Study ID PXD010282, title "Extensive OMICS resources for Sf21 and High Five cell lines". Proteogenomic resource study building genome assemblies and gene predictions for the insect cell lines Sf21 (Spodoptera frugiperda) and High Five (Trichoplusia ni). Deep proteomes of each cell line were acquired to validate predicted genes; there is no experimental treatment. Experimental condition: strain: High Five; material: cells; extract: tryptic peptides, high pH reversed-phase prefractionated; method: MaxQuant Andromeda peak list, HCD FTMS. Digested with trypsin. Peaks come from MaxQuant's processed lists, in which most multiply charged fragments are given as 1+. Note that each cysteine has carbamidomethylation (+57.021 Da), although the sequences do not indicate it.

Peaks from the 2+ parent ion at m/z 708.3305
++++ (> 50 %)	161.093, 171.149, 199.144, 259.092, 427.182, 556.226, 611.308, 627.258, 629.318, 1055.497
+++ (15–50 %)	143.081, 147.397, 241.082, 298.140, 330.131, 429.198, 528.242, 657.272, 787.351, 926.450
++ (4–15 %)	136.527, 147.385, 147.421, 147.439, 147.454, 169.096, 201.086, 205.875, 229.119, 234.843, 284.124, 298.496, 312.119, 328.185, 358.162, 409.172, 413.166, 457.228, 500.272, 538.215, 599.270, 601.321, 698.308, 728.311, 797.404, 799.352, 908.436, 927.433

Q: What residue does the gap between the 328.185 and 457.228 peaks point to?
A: Difference 129.043, in line with glutamate (E) (residue mass 129.043).

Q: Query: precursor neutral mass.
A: Mass (neutral) 1414.646 Da, computed as (m/z − 1.00728) × 2.

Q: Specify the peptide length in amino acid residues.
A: It contains 14 residues.

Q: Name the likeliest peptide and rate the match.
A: VVEEATPAEEEAAA
Posterior probability: 99%

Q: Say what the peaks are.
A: 143.081 (y2-H2O), 161.093 (y2), 171.149 (a2), 199.144 (b2), 298.140 (internal PAE), 312.119 (internal EEA-H2O), 328.185 (b3), 330.131 (internal EEA), 358.162 (internal VEE), 427.182 (internal PAEE), 429.198 (internal VEEA), 457.228 (b4), 556.226 (internal PAEEE), 601.321 (a6), 611.308 (b6-H2O), 629.318 (b6), 787.351 (y8), 797.404 (b8), 908.436 (b9-H2O), 926.450 (b9), 1055.497 (b10)

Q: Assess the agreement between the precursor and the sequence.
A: Expected m/z 708.3305; deviation +0.1 ppm.

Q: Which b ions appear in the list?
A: b2, b3, b4, b6, b8, b9 and b10.

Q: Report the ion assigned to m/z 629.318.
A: mz=629.318; ion=b6; description=the first 6 residues (VVEEAT), charge 1+